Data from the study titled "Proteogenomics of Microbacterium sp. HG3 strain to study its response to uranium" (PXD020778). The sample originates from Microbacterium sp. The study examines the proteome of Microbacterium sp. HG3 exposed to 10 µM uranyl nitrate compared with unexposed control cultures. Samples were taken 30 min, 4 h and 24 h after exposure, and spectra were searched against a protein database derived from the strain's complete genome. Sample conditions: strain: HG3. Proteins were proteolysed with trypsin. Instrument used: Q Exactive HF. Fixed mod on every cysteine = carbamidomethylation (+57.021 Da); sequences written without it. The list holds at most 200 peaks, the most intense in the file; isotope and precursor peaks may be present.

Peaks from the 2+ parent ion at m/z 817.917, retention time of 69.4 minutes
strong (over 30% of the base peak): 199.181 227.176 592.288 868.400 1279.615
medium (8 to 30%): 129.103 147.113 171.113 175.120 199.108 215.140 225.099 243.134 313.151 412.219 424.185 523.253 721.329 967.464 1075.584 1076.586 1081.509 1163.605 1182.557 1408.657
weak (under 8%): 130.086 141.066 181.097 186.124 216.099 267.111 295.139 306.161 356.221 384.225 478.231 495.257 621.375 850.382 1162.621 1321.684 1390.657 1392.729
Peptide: LIEPTNVFEGTQMR
Reliability: 0.99
Lower-ranked matches: none
Mods: none; Chemical formula: C71H115N19O23S; Theoretical neutral mass: 1633.8134 Da; Explained intensity: 83%; Cleavages seen: 10 of 13; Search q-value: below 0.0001; Observed mass: 1633.819 Da; Order not shown by the fragments: G10-Q12
Explained peaks:
mz,ion
171.11,internal PT-CO
175.12,y1
181.10,internal PT-H2O
199.11,internal PT
199.18,a2
215.14,internal IE-CO
216.10,internal TN
227.18,b2
243.13,internal IE
295.14,internal PTN-H2O
306.16,y2
313.15,internal PTN
356.22,b3
412.22,internal PTNV
592.29,y5
721.33,y6
850.38,y7-H2O
868.40,y7
967.46,y8
1081.51,y9
1182.56,y10
1279.62,y11
1390.66,y12-H2O
1408.66,y12